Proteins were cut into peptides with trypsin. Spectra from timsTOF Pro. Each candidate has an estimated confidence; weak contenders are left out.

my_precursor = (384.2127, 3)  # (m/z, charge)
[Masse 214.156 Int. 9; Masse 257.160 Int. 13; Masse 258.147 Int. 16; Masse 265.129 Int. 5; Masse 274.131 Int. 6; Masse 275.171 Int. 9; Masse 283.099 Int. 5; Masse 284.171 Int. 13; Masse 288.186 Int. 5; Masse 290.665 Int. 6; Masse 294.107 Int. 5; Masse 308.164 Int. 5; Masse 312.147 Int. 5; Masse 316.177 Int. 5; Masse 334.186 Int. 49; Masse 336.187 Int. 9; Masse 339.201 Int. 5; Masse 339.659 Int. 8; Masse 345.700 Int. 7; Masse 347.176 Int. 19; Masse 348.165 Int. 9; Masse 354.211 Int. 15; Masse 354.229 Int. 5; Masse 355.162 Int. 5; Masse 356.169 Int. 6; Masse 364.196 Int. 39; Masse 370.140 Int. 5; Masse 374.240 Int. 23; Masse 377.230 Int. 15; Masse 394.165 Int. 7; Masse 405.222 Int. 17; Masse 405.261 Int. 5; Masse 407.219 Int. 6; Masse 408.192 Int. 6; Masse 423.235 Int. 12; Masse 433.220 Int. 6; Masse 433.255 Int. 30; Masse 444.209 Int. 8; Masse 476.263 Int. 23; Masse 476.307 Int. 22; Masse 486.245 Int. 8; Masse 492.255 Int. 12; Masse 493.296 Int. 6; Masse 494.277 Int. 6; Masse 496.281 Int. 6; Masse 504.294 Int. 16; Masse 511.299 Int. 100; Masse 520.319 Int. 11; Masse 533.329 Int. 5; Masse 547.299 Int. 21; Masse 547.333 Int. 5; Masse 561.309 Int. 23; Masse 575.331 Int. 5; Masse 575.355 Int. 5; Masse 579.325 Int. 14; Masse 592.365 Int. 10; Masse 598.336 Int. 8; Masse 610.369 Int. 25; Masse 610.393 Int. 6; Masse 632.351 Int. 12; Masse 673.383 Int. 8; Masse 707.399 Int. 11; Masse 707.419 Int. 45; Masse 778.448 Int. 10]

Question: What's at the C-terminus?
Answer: Lysine, written K.

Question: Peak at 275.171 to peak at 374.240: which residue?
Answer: It works out to 99.069, which fits valine (V) (residue mass 99.068).

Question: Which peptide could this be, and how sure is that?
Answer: TEAAAPVHVQK (0.99)

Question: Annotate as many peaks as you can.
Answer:
257.160  y2-H2O
258.147  y2-NH3
275.171  y2
334.186  PVH internal
339.201  AAPV internal
345.700  y6-NH3 2+
354.211  y6 2+
355.162  b4-H2O
374.240  y3
405.222  APVH internal
433.255  PVHV internal
444.209  b5
494.277  y4-NH3
511.299  y4
610.369  y5
707.419  y6
778.448  y7